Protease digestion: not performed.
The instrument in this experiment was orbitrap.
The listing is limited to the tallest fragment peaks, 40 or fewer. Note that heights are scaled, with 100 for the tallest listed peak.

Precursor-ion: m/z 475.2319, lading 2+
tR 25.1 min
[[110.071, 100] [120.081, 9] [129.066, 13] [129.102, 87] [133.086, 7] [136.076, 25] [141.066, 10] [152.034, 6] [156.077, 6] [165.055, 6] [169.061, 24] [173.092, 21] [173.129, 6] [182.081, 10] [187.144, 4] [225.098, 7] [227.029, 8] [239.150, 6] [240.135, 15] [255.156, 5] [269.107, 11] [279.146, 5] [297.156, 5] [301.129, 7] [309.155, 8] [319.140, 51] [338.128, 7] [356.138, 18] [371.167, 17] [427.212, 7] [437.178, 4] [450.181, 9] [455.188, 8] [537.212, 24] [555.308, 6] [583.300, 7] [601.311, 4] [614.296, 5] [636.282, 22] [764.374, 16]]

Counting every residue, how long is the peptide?
Residue count: 8.

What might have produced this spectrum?
GQKVSMHY
Assignment confidence: very high, 99%

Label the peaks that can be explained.
imm. H at 110.07, imm. Y at 136.08, b2-NH3 at 169.06, y1 at 182.08, y4++ at 269.11, b3-NH3 at 297.16, y2-H2O at 301.13, y2 at 319.14, SMH-H2O internal at 338.13, SMH internal at 356.14, y3 at 450.18, y4 at 537.21, b6-NH3 at 614.30, y5 at 636.28, y6 at 764.37

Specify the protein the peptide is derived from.
RNA-binding protein 10 (RBM10, P98175), residues 199 to 206.

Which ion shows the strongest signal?
m/z 110.071 corresponds to imm. H, i.e. the immonium ion of histidine.

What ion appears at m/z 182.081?
It is y1 at m/z 182.081: the last residue (Y), charge 1+.